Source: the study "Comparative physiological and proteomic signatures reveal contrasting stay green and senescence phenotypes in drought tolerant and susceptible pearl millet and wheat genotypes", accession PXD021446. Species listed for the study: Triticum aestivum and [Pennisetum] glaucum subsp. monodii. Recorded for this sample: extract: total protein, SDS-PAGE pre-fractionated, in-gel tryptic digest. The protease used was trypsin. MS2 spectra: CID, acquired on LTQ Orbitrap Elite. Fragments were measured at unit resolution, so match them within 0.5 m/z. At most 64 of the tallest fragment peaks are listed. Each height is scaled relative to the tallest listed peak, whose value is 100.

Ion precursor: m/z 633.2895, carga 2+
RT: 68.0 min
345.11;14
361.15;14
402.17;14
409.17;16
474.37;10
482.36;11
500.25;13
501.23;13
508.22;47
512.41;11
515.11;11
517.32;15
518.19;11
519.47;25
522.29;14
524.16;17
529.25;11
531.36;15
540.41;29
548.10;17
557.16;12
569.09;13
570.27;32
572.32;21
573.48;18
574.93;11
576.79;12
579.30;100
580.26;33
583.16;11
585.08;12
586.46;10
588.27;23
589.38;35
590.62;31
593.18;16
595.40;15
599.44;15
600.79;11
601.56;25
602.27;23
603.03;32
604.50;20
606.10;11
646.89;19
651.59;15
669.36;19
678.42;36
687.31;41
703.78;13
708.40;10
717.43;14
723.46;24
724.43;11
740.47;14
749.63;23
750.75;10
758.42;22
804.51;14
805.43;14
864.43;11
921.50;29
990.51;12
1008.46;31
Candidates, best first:
1) DAASGDAVAFDAR (high, 99%)
Molecular formula: C52H80N16O21 | Mass error: -3.1 ppm | Bond coverage: 9 of 12 | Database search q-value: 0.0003 | Stretches of unproven order: D1-A2, D11-R13
Fragment annotation:
345.11;14 b(4)
361.15;14 y(3)
402.17;14 b(5)
409.17;16 none
474.37;10 none
482.36;11 none
500.25;13 none
501.23;13 none
508.22;47 y(4)
512.41;11 none
515.11;11 none
517.32;15 b(6)
518.19;11 none
519.47;25 none
522.29;14 none
524.16;17 none
529.25;11 none
531.36;15 none
540.41;29 y(11)(2+)
548.10;17 none
557.16;12 none
569.09;13 none
570.27;32 b(7)-18
572.32;21 none
573.48;18 none
574.93;11 none
576.79;12 none
579.30;100 y(5)
580.26;33 y(5) iso1
583.16;11 none
585.08;12 none
586.46;10 none
588.27;23 b(7)
589.38;35 none
590.62;31 none
593.18;16 none
595.40;15 none
599.44;15 none
600.79;11 none
601.56;25 none
602.27;23 none
603.03;32 none
604.50;20 none
606.10;11 none
646.89;19 none
651.59;15 none
669.36;19 b(8)-18
678.42;36 y(6)
687.31;41 b(8)
703.78;13 none
708.40;10 none
717.43;14 none
723.46;24 none
724.43;11 none
740.47;14 none
749.63;23 none
750.75;10 none
758.42;22 b(9)
804.51;14 none
805.43;14 none
864.43;11 y(8)
921.50;29 y(9)
990.51;12 y(10)-18
1008.46;31 y(10)